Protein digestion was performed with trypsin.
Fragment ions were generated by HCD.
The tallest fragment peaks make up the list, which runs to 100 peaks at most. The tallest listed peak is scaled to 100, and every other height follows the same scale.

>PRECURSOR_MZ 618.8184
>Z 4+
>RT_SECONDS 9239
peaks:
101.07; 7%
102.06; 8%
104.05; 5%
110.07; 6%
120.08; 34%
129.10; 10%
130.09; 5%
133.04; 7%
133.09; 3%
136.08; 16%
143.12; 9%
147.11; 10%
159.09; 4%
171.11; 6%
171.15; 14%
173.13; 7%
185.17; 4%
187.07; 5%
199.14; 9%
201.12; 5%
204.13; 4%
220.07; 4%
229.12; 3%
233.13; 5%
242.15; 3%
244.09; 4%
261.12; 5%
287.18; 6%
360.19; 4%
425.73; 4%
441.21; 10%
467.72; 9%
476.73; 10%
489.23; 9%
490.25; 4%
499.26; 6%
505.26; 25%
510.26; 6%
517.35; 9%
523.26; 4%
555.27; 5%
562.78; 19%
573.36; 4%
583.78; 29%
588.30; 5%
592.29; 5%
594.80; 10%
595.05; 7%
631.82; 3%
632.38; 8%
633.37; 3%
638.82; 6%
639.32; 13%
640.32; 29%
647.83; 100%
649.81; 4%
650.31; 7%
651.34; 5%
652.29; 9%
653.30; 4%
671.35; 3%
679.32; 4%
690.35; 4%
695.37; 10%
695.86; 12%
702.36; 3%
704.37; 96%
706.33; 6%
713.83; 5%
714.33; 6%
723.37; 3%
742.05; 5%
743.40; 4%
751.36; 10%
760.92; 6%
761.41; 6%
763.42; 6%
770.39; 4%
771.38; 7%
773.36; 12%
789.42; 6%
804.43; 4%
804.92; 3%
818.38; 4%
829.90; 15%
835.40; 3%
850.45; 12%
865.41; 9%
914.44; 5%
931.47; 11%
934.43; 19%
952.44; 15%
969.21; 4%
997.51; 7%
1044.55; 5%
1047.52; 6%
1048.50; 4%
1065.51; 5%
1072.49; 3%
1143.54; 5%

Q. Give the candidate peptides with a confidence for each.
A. YPYVEVNSILGIDSAYDRNRK
Reliability: 98%

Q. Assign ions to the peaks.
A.
* 102.06 = E immonium
* 129.10 = y1-H2O
* 130.09 = y1-NH3
* 136.08 = Y immonium
* 143.12 = LG-CO internal
* 147.11 = y1
* 171.11 = LG internal
* 173.13 = SI-CO internal
* 201.12 = SI internal
* 229.12 = VE internal
* 233.13 = a2
* 261.12 = b2
* 287.18 = y4 2+
* 360.19 = PYV internal
* 489.23 = PYVE internal
* 505.26 = y8 2+
* 523.26 = b4
* 562.78 = y9 2+
* 573.36 = y4
* 588.30 = PYVEV internal
* 638.82 = y11-H2O 2+
* 639.32 = y11-NH3 2+
* 647.83 = y11 2+
* 695.37 = y12-H2O 2+
* 695.86 = y12-NH3 2+
* 704.37 = y12 2+
* 723.37 = a6
* 751.36 = b6
* 760.92 = y13 2+
* 804.43 = y14 2+
* 865.41 = b7
* 934.43 = b8-H2O
* 952.44 = b8
* 1047.52 = b9-H2O
* 1048.50 = b9-NH3

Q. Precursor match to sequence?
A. 0.0 ppm, based on a calculated m/z of 618.8184.

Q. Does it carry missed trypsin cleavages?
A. Cleavage was missed after R18 and R20, for a total of 2.

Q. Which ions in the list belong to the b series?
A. b2, b4, b6, b7 and b8.